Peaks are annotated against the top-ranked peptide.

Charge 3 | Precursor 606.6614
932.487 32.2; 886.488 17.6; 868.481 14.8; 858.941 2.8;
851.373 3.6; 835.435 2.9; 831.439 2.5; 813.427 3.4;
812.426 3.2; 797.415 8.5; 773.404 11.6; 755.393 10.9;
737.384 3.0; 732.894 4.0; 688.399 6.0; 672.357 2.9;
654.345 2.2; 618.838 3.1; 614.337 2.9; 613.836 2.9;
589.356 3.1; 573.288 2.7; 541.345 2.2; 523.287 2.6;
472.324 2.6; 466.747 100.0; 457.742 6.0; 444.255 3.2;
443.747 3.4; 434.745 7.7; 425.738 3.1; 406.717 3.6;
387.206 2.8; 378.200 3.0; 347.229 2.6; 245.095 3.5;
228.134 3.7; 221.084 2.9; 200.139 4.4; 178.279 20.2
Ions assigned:
| m/z | ion |
|---|---|
| 245.095 | internal PM(ox) |
| 378.200 | b(7)-H2O^2+ |
| 387.206 | b(7)^2+ |
| 434.745 | b(8)-H2O^2+ |
| 443.747 | b(8)^2+ |
| 457.742 | y(8)-H2O^2+ |
| 466.747 | y(8)^2+ |
| 472.324 | y(4) |
| 523.287 | y(9)^2+ |
| 573.288 | b(5) |
| 614.337 | y(11)-H2O^2+ |
| 654.345 | b(6)-H2O |
| 672.357 | b(6) |
| 688.399 | y(6) |
| 755.393 | b(7)-H2O |
| 773.404 | b(7) |
| 813.427 | b(15)-H2O^2+ |
| 835.435 | y(7) |
| 868.481 | b(8)-H2O |
| 886.488 | b(8) |
| 932.487 | y(8) |
Candidate: ESKVEVTIPM(ox)TDLALR
Probability correct: 0.90
Close rivals: none
Mods: oxidation on M10
Molecular formula: C78H136N20O27S
Monoisotopic mass: 1816.9605 Da
Error: +1.1 ppm
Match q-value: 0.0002
From protein: Ribosome hibernation promotion factor (yvyD, P28368)
Taxon: Bacillus subtilis
Precursor neutral mass: 1816.962 Da

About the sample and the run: Sample organism: Bacillus subtilis subsp. subtilis str. 168. Sample conditions: strain: 168; material: cells, soluble proteome; treatment: in-cell crosslinking with DSSO; extract: crosslinked peptides enriched by cation exchange and size exclusion chromatography. Proteins were digested with trypsin. Instrument: Orbitrap Fusion Lumos.